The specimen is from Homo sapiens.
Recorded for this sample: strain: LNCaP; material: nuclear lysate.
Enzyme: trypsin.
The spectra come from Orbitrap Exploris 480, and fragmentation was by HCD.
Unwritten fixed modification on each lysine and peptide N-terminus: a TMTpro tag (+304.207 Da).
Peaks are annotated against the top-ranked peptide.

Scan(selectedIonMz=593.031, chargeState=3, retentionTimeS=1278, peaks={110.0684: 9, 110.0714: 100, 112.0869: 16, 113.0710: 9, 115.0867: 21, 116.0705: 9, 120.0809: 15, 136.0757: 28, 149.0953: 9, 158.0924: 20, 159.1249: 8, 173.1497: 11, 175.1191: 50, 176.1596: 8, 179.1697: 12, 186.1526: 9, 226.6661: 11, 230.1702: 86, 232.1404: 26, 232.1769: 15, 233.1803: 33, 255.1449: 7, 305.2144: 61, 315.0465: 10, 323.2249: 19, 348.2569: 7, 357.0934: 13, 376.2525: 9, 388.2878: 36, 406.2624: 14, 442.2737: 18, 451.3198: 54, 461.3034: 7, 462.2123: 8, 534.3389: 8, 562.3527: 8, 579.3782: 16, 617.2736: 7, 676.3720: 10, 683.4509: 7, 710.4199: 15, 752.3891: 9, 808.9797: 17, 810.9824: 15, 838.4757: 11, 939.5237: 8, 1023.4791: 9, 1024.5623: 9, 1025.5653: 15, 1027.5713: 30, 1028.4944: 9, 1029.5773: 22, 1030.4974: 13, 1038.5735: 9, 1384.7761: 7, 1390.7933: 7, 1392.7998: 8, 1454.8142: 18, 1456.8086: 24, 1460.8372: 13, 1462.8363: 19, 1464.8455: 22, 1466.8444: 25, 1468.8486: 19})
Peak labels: 451.3198 y1 +K, 579.3782 y2 +Q, 710.4199 y3 +M, 838.4757 y4 +Q, 939.5237 y5 +T, 406.2624 b1 +T, 534.3389 b4 2+ +KTQ, 562.3527 y2-NH3, 461.3034 b3-H2O 2+, 305.2144 intact tag
Peptide call: TKTQMQK [90%]
Elemental formula: C59[13C]21H140N14[15N]6O21S
Calculated monoisotopic mass: 1776.0749 Da
Bonds covered: 6 of 6
Source protein: RNA-binding protein 26 (RBM26, Q5T8P6)
Organism: Homo sapiens
Order taken from the database: none